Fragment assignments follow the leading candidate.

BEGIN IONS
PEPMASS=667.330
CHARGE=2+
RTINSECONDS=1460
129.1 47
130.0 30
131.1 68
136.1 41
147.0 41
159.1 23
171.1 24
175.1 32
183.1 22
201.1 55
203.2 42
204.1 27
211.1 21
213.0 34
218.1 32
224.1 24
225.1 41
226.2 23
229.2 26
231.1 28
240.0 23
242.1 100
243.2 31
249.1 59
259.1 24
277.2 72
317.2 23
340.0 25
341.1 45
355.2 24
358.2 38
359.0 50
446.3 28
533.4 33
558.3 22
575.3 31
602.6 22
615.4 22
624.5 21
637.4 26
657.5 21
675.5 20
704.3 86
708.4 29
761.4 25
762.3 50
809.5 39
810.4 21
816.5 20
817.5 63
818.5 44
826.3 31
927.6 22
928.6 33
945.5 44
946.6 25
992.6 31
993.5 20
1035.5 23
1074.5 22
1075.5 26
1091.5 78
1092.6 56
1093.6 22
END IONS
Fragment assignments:
147.0 → y1
218.1 → y2
317.2 → y3
446.3 → y4
575.3 → y5
704.3 → y6
817.5 → y7
945.5 → y8
1074.5 → y9
159.1 → b2
129.1 → y1-H2O
558.3 → y5-NH3
242.1 → b3-H2O
131.1 → a2
946.6 → y8 iso1
Proposed peptide: ASTEQIEEEVAK
Estimated confidence: 99%
Modifications: none
Chemical formula: C55H92N14O24
Calculated monoisotopic mass: 1332.6409 Da
Cleavages seen: 10 of 11
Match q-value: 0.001

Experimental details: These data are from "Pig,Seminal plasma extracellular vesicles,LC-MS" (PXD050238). Species: Sus scrofa domesticus. Sample details: strain: Yorkshire; material: seminal plasma extracellular vesicles; extract: ultracentrifugation-isolated vesicles, urea lysis, FASP trypsin digest. Enzyme used for proteolysis: trypsin. Spectra were recorded on Orbitrap Fusion using HCD fragmentation. The fragment scans are low resolution (about ±0.5 m/z).